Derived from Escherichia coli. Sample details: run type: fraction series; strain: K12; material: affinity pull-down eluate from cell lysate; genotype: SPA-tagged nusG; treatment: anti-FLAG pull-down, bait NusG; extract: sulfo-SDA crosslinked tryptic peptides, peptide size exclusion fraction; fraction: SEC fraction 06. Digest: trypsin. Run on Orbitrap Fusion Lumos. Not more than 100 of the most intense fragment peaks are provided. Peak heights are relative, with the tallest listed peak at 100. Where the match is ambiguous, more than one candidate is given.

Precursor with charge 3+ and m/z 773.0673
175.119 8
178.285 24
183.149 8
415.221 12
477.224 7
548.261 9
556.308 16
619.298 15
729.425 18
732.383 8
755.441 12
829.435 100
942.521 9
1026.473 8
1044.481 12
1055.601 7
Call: SATGLDEDALAFALLPLAAAC[Carbamidomethyl]AR
ID confidence: 90%
Elemental formula: C101H165N27O33S; Error: +0.7 ppm; Backbone bonds with an ion: 10 of 22; Protein's organism: Escherichia coli; Order not shown by the fragments: S1-A9, L10-A11, F12-A13, A20-A22
Peak labels: y1 at 175.119; y8^2 at 415.221; y4 at 477.224; y5 at 548.261; y6 at 619.298; y14^2 at 729.425; y7 at 732.383; y8 at 829.435; y9 at 942.521; b11-18 at 1026.473; b11 at 1044.481; y10 at 1055.601